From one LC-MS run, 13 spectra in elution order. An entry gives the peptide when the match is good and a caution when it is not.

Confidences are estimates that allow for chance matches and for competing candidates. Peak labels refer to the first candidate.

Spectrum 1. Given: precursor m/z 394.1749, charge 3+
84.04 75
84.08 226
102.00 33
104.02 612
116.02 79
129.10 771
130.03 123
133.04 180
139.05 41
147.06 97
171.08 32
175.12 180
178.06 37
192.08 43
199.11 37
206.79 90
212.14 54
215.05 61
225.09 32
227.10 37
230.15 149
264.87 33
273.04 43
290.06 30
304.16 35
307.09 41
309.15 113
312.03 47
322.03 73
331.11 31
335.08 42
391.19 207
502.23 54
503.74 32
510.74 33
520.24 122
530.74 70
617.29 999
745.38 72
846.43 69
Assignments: 175.12 y1 +R, 304.16 y2 +E, 391.19 y3 +S, 520.24 y4 +E, 617.29 y5 +P, 309.15 y5^2, 745.38 y6 +K, 846.43 y7 +T, 510.74 y8^2 +C(pam), 335.08 b2 +C(cam)C(pam), 502.23 y4-H2O, 133.04 a1, 307.09 a2, 199.11 int. PE-CO, 212.14 int. TK-H2O, 227.10 int. PE, 230.15 int. TK, 84.04 immonium E-H2O, 84.08 immonium K-NH3
Peptide candidates:
  C(cam)C(pam)TKPESER 0.90
Source protein: Albumin (ALB, P02769); Protein's organism: Bos taurus

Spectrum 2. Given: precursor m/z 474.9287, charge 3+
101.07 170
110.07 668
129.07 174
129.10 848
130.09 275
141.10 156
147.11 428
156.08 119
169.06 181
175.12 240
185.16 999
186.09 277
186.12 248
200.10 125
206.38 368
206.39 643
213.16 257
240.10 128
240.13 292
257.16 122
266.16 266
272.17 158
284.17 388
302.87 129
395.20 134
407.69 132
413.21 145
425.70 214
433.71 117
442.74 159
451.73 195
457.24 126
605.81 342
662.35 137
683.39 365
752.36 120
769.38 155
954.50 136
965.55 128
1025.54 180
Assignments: 147.11 y1 +K, 284.17 y2 +H, 413.21 y3 +E, 769.38 y6 +QEV, 954.50 y7 +K(cam), 1025.54 y8 +A, 605.81 y10^2 +GQ, 662.35 y11^2 +L, 213.16 b2 +VL, 129.10 y1-H2O, 130.09 y1-NH3, 266.16 y2-H2O, 395.20 y3-H2O, 752.36 y6-NH3, 185.16 a2, 186.09 int. GQ, 200.10 int. QA, 257.16 int. AK(cam), 101.07 immonium Q, 110.07 immonium H
Peptide candidates:
  VLGQAK(cam)QEVEHK 0.90
Source protein: Myosin-11 (Myh11, O08638); Protein's organism: Mus musculus

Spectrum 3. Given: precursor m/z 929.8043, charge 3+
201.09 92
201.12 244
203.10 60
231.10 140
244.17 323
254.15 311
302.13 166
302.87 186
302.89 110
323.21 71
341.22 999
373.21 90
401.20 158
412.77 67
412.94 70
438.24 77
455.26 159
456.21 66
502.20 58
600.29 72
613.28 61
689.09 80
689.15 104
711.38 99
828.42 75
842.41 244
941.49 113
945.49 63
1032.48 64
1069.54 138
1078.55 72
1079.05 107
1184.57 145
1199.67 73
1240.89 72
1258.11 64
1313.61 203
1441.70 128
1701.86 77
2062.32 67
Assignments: 244.17 y2 +PK, 341.22 y3 +P, 455.26 y4 +N, 711.38 y6 +QQ, 842.41 y7 +M, 941.49 y8 +V, 1069.54 y9 +Q, 1184.57 y10 +D, 1313.61 y11 +E, 1441.70 y12 +K, 828.42 y14^2 +TI, 1078.55 y19^2, 1258.11 y22^2 +ETE, 201.12 b2 +VT, 401.20 b4 +AE, 1032.48 b10, 323.21 y3-H2O, 438.24 y4-NH3, 254.15 b3-H2O, 613.28 b6-H2O, 373.21 a4, 201.09 int. AE, 203.10 int. ET-CO, 231.10 int. ET, 302.13 int. TAE, 502.20 int. MQQN, 1079.05 y19^2 M+1
Peptide candidates:
  VTAETEN(deam)GKTVTIKEDQVMQQNPPK selected as M+1 0.90
Source protein: Myosin-6 (Myh6, Q02566); Protein's organism: Mus musculus

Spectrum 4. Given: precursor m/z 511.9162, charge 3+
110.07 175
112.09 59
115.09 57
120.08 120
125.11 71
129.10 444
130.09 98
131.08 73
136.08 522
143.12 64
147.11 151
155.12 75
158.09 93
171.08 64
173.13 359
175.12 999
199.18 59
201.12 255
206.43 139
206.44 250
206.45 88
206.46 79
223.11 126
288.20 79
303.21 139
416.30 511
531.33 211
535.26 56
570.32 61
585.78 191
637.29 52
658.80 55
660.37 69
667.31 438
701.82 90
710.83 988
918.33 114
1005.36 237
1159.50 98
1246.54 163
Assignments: 175.12 y1 +R, 303.21 y2 +K, 416.30 y3 +L, 531.33 y4 +D, 535.26 y8^2, 585.78 y9^2 +T, 667.31 y10^2 +Y, 710.83 y11^2 +S, 201.12 b2 +LS, 158.09 y1-NH3, 658.80 y10-NH3^2, 701.82 y11-H2O^2, 173.13 a2, 112.09 immonium R-NH3, 136.08 immonium Y
Peptide candidates:
  LSYTQQMEDLKR with a sodium ion in place of a proton (+21.982 Da) (unlocalised) 0.90
Source protein: Myosin-6 (Myh6, Q02566); Protein's organism: Mus musculus

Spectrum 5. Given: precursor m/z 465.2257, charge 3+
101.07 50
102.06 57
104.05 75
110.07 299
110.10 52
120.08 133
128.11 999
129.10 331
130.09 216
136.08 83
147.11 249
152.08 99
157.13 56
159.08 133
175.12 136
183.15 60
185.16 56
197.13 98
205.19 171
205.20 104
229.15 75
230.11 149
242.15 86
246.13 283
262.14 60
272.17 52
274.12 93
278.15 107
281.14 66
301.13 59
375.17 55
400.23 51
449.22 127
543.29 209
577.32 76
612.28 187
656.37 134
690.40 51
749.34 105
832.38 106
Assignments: 147.11 y1 +K, 278.15 y2 +M, 449.22 y4 +GN, 612.28 y5 +Y, 749.34 y6 +H, 375.17 y6^2, 129.10 y1-H2O, 130.09 y1-NH3, 832.38 y7-CH4SO, 128.11 a1, 229.15 a2, 159.08 int. TG, 230.11 int. TGA, 242.15 int. GAI, 301.13 int. HY, 104.05 immonium M, 110.07 immonium H, 136.08 immonium Y
Peptide candidates:
  (ac)-LTGAIM(ox)HYGNMK 0.30
  other 0.70

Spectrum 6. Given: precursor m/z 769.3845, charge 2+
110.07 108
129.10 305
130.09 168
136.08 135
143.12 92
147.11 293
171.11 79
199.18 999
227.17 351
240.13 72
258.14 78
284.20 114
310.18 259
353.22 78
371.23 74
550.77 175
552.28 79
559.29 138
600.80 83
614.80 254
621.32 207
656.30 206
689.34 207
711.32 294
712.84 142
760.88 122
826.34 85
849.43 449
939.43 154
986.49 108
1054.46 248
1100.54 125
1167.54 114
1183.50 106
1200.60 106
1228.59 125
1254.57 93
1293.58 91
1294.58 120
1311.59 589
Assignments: 147.11 y1 +K, 310.18 y2 +Y, 552.28 y4 +NQ, 689.34 y5 +H, 1054.46 y8 +D(na)ID, 1167.54 y9 +L, 1254.57 y10 +S, 1311.59 y11 +G, 656.30 y11^2, 712.84 y12^2 +L, 227.17 b2 +LL, 284.20 b3 +G, 371.23 b4 +S, 621.32 b6 +LD(na), 849.43 b8 +ID, 986.49 b9 +H, 1100.54 b10 +N, 550.77 b10^2, 1228.59 b11 +Q, 614.80 b11^2, 129.10 y1-H2O, 130.09 y1-NH3, 1293.58 y11-H2O, 1294.58 y11-NH3, 353.22 b4-H2O, 199.18 a2, 1200.60 a11, 760.88 p-NH3^2, 143.12 int. LG-CO, 171.11 int. LG, 240.13 int. LGS-H2O, 258.14 int. LGS, 110.07 immonium H, 136.08 immonium Y
Peptide candidates:
  LLGSLDIDHNQYK and a sodium ion in place of a proton (+21.982 Da), position not fixed by the fragments 0.90

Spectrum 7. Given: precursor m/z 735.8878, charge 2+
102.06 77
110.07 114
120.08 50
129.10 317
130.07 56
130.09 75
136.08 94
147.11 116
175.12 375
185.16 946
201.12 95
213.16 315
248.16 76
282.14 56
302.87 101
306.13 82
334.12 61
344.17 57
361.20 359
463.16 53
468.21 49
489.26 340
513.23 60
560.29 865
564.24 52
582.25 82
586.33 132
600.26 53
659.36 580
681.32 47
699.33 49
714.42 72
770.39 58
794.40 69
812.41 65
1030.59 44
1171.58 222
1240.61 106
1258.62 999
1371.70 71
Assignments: 175.12 y1 +R, 361.20 y2 +W, 489.26 y3 +Q, 560.29 y4 +A, 659.36 y5 +V, 1171.58 y10, 1258.62 y11 +S, 1371.70 y12 +L, 213.16 b2 +VL, 812.41 b8, 344.17 y2-NH3, 770.39 y6-H2O, 1240.61 y11-H2O, 794.40 b8-H2O, 185.16 a2, 201.12 int. LS, 102.06 immonium E
Peptide candidates:
  VLSKAN(-nh3)SEVAQWR 0.65
  other 0.35

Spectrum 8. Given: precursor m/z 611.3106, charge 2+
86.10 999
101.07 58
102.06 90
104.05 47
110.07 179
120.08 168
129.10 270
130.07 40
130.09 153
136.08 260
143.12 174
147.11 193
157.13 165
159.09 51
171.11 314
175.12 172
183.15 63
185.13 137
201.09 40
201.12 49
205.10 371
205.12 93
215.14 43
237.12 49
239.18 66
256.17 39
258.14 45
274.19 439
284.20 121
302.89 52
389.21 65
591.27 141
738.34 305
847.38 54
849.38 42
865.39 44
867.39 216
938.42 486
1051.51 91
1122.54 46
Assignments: 175.12 y1 +R, 274.19 y2 +V, 389.21 y3 +D, 591.27 y5 +SD, 738.34 y6 +F, 867.39 y7 +Q(deam), 938.42 y8 +A, 1051.51 y9 +I, 1122.54 y10 +A, 171.11 b2 +VA, 284.20 b3 +I, 849.38 y7-H2O, 143.12 a2, 157.13 int. AI-CO, 185.13 int. AI, 201.09 int. AQ(deam), 256.17 int. AIA, 86.10 immonium L/I, 120.08 immonium F
Peptide candidates:
  VAIAQ(deam)FSDDVR 0.99
Source protein: Collagen alpha-3(VI) chain (Col6a3, E9PWQ3); Protein's organism: Mus musculus

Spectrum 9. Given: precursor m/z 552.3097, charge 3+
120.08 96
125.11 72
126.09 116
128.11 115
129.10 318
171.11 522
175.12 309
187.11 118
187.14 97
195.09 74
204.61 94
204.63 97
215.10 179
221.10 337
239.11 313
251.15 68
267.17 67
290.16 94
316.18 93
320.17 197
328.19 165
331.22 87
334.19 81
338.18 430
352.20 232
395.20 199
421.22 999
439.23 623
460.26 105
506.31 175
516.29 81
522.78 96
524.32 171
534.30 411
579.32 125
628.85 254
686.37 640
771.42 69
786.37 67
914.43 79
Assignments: 175.12 y1 +R, 331.22 y2 +R, 460.26 y3 +E, 522.78 y8^2, 579.32 y9^2 +L, 628.85 y10^2 +V, 686.37 y11^2 +D, 771.42 y12^2 +K(ac), 786.37 y6-NH3, 914.43 y7-NH3, 267.17 b2-NH3, 328.19 int. DVL, 126.09 immonium K(ac)-NH3
Peptide candidates:
  LK(ac)DVLLQVEDERR 0.45
  (ac)-LKDVLLQVEDERR 0.40
  other 0.15
Source protein: Myosin-9 (Myh9, Q8VDD5); Protein's organism: Mus musculus

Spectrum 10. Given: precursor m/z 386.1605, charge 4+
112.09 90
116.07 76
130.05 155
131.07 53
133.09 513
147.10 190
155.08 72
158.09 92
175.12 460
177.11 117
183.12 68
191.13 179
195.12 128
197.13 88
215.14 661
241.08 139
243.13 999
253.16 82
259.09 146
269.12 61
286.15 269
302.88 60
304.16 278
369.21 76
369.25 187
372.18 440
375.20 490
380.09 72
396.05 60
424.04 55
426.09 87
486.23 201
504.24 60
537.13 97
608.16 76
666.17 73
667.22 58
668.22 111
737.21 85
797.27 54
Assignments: 175.12 y1 +R, 304.16 y2 +E, 375.20 y3 +A, 504.24 y4 +E, 243.13 b2 +IE, 372.18 b3 +E, 158.09 y1-NH3, 286.15 y2-H2O, 486.23 y4-H2O, 215.14 a2, 241.08 int. EE-H2O, 259.09 int. EE, 112.09 immonium R-NH3
Peptide candidates:
  IEELEEEIEAER and an iron(III) ion in place of three protons (+52.911 Da), position not fixed by the fragments 0.45
  IEELEEELEAER with an iron(III) ion in place of three protons (+52.911 Da) (unlocalised) 0.45

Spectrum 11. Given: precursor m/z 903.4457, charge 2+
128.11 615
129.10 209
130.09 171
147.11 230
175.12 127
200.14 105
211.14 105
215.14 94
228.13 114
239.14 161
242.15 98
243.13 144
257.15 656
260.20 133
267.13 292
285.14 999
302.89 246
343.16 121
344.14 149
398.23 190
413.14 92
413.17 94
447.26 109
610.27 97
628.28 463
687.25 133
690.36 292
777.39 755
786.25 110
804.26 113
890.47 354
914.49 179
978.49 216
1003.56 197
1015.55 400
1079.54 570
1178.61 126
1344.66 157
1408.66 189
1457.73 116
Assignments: 147.11 y1 +K, 260.20 y2 +I, 978.49 y8, 1079.54 y9 +T, 1178.61 y10 +V, 1408.66 y12 +DD, 285.14 b2 +(ac)-LE, 398.23 b3 +L, 628.28 b5 +DD, 129.10 y1-H2O, 130.09 y1-NH3, 914.49 y8-CH4SO, 1015.55 y9-CH4SO, 1344.66 y12-CH4SO, 267.13 b2-H2O, 610.27 b5-H2O, 128.11 a1, 257.15 a2, 215.14 int. EL-CO, 242.15 int. QI, 243.13 int. EL, 344.14 int. LDD
Peptide candidates:
  (ac)-LELDDVTSNM(ox)EQIIK 0.80
  other 0.20

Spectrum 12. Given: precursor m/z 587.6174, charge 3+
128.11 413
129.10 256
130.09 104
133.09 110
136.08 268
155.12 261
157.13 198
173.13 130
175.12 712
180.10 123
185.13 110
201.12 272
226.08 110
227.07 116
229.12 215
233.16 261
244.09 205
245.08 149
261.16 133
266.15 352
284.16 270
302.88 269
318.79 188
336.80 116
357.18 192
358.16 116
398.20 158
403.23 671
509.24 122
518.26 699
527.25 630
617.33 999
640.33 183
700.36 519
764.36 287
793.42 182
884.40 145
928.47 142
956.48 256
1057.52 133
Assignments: 175.12 y1 +R, 403.23 y3 +VE, 518.26 y4 +D, 617.33 y5 +V, 764.36 y6 +M(ox), 284.16 b2 +(ac)-LQ, 398.20 b3 +N, 527.25 b4 +E, 640.33 b5 +I, 884.40 b7 +ED, 700.36 y6-CH4SO, 928.47 y8-CH4SO, 1057.52 y9-CH4SO, 266.15 b2-H2O, 509.24 b4-H2O, 128.11 a1, 201.12 int. DL-CO, 226.08 int. NE-H2O, 227.07 int. ED-H2O, 229.12 int. DL, 244.09 int. NE, 245.08 int. ED, 357.18 int. NEI, 358.16 int. IED
Peptide candidates:
  (ac)-LQNEIEDLM(ox)VDVER 0.90

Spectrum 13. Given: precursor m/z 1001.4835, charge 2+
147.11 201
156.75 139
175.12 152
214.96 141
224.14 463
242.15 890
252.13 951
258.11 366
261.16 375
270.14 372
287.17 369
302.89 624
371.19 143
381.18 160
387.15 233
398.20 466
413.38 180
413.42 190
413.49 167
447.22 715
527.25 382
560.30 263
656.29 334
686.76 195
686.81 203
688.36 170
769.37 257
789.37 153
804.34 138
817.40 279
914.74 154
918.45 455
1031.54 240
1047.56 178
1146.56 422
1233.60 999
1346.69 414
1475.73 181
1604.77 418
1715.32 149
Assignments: 147.11 y1 +K, 261.16 y3 +GG, 447.22 y5 +GE, 560.30 y6 +L, 688.36 y7 +Q, 817.40 y8 +E, 918.45 y9 +T, 1031.54 y10 +L, 1146.56 y11 +D, 1233.60 y12 +S, 1346.69 y13 +I, 1475.73 y14 +E, 1604.77 y15 +E, 270.14 b2 +(ac)-NL, 398.20 b3 +Q, 527.25 b4 +E, 656.29 b5 +E, 769.37 b6 +I, 252.13 b2-H2O, 381.18 b3-NH3, 242.15 a2, 258.11 int. QE, 371.19 int. LQE, 387.15 int. QEE
Peptide candidates:
  (ac)-NLQEEISDLTEQLGEGGK 0.75
  other 0.25

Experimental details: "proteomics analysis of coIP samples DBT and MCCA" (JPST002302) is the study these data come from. Species sampled: Mus musculus. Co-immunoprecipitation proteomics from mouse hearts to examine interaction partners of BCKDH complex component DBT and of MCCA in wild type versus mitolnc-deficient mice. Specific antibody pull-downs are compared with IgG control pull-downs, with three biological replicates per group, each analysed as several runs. Conditions of this sample: genotype: wild type; treatment: IgG control pull-down. The protease here was trypsin. Instrument = Q Exactive; fragmentation = HCD.